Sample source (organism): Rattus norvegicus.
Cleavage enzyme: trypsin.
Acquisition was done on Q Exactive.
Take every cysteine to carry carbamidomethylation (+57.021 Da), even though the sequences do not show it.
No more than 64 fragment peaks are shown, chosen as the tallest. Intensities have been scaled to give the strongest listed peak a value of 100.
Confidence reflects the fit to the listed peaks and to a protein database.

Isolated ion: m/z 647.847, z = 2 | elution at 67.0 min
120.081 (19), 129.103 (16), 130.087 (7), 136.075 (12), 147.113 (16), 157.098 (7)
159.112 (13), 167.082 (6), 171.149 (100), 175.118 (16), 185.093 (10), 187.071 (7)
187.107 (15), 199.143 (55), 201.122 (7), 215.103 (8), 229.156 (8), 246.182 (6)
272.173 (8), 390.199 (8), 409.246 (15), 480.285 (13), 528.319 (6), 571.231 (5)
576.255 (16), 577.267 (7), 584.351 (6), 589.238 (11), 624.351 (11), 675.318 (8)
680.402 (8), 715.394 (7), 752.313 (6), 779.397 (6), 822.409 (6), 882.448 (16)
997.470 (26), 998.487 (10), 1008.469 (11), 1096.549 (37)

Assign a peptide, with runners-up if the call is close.
VVVDSDSLAYVK
Probability correct: 99%
Close rivals: none in contention

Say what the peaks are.
129.103,y1-H2O+
130.087,y1-NH3+
136.075,imm(Y)
147.113,y1+
171.149,a2+
187.107,int VD-CO
199.143,b2+
201.122,int SL
215.103,int VD
229.156,y2-NH3+
246.182,y2+
409.246,y3+
480.285,y4+
680.402,y6+
882.448,y8+
997.470,y9+
1096.549,y10+

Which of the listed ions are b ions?
b2.

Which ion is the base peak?
For m/z 171.149, the assignment is a2+: the first 2 residues (VV), charge 1+, minus CO.